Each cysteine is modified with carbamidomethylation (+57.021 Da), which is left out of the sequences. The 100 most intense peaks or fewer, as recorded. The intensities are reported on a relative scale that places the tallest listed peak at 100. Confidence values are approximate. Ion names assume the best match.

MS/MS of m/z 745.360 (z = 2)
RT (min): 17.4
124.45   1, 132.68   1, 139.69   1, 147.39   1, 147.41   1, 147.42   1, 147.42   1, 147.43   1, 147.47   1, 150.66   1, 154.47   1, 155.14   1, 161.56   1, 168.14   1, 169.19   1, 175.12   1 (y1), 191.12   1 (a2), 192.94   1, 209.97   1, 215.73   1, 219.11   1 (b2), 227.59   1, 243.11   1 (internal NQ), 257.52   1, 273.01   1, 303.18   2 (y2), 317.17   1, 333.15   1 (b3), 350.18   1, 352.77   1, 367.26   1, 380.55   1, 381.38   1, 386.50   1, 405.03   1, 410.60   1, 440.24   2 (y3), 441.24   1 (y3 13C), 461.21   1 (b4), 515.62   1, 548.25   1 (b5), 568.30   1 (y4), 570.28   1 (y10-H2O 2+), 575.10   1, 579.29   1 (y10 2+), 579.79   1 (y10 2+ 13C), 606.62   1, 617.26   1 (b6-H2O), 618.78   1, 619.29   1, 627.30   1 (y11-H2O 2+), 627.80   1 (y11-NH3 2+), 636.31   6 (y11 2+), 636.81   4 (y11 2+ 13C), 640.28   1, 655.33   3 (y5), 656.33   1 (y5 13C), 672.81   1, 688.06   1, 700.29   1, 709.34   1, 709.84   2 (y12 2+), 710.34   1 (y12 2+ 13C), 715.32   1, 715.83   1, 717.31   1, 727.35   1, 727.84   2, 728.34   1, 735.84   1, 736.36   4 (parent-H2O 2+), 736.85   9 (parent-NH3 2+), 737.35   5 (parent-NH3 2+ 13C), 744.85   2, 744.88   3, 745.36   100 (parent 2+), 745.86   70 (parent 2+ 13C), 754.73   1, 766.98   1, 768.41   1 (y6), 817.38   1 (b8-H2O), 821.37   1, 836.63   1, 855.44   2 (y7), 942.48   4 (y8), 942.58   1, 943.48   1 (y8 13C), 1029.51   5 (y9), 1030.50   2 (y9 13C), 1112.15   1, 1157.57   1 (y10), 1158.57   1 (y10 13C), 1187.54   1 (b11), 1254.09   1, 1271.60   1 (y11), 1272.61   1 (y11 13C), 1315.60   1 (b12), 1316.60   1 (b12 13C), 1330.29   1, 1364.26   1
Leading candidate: AFNQSSSLSQHQR (prob. 0.99)
Modifications: none | Formula: C61H96N22O22 | Calculated monoisotopic mass: 1488.7070 Da | Share of listed intensity explained: 87% | Precursor neutral mass: 1488.705 Da | Stretches of unproven order: none

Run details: Conditions of this sample: run type: standard. Fragmentation was carried out by HCD. No biological sample was used; the peptides were synthesised.